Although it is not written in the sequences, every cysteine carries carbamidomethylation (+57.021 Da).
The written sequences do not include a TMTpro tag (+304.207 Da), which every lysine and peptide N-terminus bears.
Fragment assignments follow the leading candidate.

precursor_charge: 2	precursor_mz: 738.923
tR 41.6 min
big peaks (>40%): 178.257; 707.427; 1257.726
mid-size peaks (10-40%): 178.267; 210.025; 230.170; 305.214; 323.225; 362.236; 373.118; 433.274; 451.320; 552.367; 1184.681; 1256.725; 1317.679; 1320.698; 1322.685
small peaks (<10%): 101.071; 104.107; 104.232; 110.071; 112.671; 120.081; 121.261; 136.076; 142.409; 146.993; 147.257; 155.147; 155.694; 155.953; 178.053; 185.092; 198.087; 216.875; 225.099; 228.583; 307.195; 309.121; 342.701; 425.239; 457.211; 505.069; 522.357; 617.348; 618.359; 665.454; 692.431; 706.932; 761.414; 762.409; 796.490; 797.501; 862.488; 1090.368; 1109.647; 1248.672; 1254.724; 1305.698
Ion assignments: 451.320 (y1) | 305.214 (whole tag) | 433.274 (b2) | 552.367 (y2) | 362.236 (b1) | 665.454 (y3) | 796.490 (y4)
Proposed sequence: GAM[Oxidation]TMLTK
Chance of being right: 0.85
Other candidates: GAMTM[Oxidation]LTK (0.05)
The site of the modification is ambiguous.
Molecular formula: C51[13C]14H115N11[15N]4O18S2 | Calculated monoisotopic mass: 1475.8337 Da | Share of listed intensity explained: 14% | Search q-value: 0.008 | Species: Mus musculus

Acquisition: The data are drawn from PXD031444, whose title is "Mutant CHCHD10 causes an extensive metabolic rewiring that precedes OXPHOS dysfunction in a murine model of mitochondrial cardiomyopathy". The sample analysed here came from Mus musculus. Conditions of this sample: material: heart. The proteins had been digested by trypsin. Measured on Orbitrap Fusion Lumos (HCD).